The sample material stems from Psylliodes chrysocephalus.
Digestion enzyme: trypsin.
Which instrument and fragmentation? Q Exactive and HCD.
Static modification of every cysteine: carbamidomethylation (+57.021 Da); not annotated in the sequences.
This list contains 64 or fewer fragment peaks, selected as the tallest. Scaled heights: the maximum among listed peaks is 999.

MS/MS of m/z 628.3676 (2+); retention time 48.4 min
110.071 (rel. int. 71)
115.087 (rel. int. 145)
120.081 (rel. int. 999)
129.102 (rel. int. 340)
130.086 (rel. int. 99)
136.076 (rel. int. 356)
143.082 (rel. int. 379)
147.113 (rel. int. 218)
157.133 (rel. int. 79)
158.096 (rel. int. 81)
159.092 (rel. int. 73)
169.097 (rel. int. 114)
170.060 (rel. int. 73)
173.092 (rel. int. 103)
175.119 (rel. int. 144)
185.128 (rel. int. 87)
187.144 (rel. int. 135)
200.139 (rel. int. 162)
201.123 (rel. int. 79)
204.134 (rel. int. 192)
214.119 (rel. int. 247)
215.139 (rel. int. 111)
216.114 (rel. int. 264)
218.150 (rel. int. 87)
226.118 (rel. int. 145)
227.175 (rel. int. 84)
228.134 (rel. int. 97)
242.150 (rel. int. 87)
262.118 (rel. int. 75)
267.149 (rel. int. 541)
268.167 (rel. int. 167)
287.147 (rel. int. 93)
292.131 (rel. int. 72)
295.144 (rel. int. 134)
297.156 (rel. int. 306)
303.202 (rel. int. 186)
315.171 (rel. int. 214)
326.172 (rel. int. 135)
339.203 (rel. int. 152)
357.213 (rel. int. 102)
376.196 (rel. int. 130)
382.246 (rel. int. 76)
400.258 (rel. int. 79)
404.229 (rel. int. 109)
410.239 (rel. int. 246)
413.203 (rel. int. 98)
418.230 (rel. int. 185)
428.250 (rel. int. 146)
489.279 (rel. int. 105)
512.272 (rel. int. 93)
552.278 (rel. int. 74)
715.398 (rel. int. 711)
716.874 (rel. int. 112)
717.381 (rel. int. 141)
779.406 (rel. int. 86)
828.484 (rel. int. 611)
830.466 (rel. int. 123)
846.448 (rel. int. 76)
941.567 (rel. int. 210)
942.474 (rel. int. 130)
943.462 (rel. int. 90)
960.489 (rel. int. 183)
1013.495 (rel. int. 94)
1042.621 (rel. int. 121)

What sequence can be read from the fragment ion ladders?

The precursor m/z of 628.3676 at charge 2+ translates to a neutral mass of 1254.721 Da.

y series, read from the C-terminus, beginning at water plus a proton (19.018):
y1 147.113: +128.095 = K
y2 204.134: +57.021 = G
y3 303.202: +99.068 = V
y4 418.230: +115.028 = D
y? 715.398: +297.168 = residues not identified by this step
y? 828.484: +113.086 = L/I
y? 941.567: +113.083 = L/I
y? 1042.621: +101.054 = T
Going from the last y ion to the whole peptide (MH+): 213.11 = a gap consistent with G + R, or N + V

b-ion ladder, read starting at the N-terminus, from a single proton (1.007):
b2 143.082: +142.075 = maybe A + A
b3 214.119: +71.037 = A
b5 428.250: +214.131 = a gap consistent with L/I + T

Together the steps give (142.075 Da)ATLL(297.168 Da)DVGK, with each open stretch written as its mass. Leu and Ile weigh the same, so both are written L.

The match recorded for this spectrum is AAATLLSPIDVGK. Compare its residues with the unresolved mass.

The gap of 142.075 is AA, calculated 142.074.
The gap of 297.168 is SPI, calculated 297.169.
The peptide's calculated mass is 1254.718 Da.

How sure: firm, 99%
Peak labels: 147.113 y_1 | 204.134 y_2 | 303.202 y_3 | 418.230 y_4 | 715.398 y_7 | 828.484 y_8 | 941.567 y_9 | 1042.621 y_10 | 143.082 b_2 | 214.119 b_3 | 428.250 b_5 | 129.102 y_1-H2O | 130.086 y_1-NH3 | 297.156 b_4-H2O | 410.239 b_5-H2O | 115.087 a_2 | 400.258 a_5 | 326.172 int. PID | 357.213 int. AATL | 413.203 int. SPID